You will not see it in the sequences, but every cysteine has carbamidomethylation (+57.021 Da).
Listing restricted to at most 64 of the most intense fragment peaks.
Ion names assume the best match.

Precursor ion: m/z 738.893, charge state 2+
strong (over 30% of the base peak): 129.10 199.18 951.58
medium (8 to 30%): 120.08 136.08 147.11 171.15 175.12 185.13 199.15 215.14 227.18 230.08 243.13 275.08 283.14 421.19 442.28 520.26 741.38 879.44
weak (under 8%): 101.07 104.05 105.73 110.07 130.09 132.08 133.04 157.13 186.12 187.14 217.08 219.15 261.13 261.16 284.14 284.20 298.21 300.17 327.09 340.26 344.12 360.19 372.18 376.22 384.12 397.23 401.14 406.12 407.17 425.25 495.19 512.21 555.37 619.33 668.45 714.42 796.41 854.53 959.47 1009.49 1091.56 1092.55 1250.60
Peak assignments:
129.10 y1-H2O
130.09 y1-NH3
133.04 imm. C(cam)
136.08 imm. Y
147.11 y1
199.18 a2
227.18 b2
261.16 y2
340.26 b3
360.19 internal PYV
372.18 internal LEE
421.19 y3
520.26 y4
619.33 y5
879.44 y7
1250.60 y10
Top candidate: IILEEPYVVCNK
Est. probability: 0.99
Could also be: none
Calculated mass: 1475.7694 Da; Explained intensity: 30%; Backbone bonds with an ion: 8 of 11; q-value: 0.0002; From protein: Ribosome assembly factor mrt4 (MRT4, Q5AC00); Organism: Candida albicans; Neutral mass: 1475.771 Da; Order taken from the database: P6-Y7

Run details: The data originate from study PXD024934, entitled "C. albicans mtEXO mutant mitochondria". The sample was obtained from Candida albicans. Isolated mitochondria; filter-aided sample preparation with trypsin digestion on 30 kDa spin filters; LC-MS/MS on an LTQ Orbitrap Elite. Recorded for this sample: material: isolated mitochondria; extract: FASP trypsin digest. For digestion, trypsin was used. The measurements used LTQ Orbitrap Elite as the mass spectrometer and HCD for fragmentation.